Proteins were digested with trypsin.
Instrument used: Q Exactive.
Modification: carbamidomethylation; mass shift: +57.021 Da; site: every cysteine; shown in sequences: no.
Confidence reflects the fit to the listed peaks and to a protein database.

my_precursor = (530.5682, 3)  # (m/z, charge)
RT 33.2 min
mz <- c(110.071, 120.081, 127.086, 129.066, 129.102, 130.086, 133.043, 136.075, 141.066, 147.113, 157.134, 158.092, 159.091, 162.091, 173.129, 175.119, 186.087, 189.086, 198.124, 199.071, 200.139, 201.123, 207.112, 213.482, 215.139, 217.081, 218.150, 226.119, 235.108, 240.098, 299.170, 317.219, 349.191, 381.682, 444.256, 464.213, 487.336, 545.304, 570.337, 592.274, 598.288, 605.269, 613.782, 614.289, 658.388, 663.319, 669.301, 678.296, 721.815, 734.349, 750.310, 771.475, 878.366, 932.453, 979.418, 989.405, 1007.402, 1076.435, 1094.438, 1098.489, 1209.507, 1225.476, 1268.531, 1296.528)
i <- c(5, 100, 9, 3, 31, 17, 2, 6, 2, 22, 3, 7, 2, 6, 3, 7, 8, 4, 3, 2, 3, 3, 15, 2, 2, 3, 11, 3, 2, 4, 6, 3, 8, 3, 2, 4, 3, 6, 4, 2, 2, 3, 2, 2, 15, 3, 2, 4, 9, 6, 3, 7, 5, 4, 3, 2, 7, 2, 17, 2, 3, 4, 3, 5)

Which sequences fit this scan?
1. FSEQAERYDDMAK - 99%

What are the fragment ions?
120.081 -> immonium F; 129.102 -> y1-H2O+; 130.086 -> y1-NH3+; 136.075 -> immonium Y; 147.113 -> y1+; 189.086 -> int. SE-CO; 199.071 -> int. SE-H2O; 200.139 -> y2-H2O+; 201.123 -> y2-NH3+; 207.112 -> a2+; 217.081 -> int. SE; 218.150 -> y2+; 235.108 -> b2+; 349.191 -> y3+; 464.213 -> y4+; 605.269 -> y10-NH3++; 613.782 -> y10++; 678.296 -> y11++; 721.815 -> y12++; 1098.489 -> y9+

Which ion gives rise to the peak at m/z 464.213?
That's y4+ at m/z 464.213, in other words the last 4 residues (DMAK), charge 1+.

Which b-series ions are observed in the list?
b2.

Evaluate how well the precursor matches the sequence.
The error is 0.0 ppm relative to the theoretical m/z of 530.5682.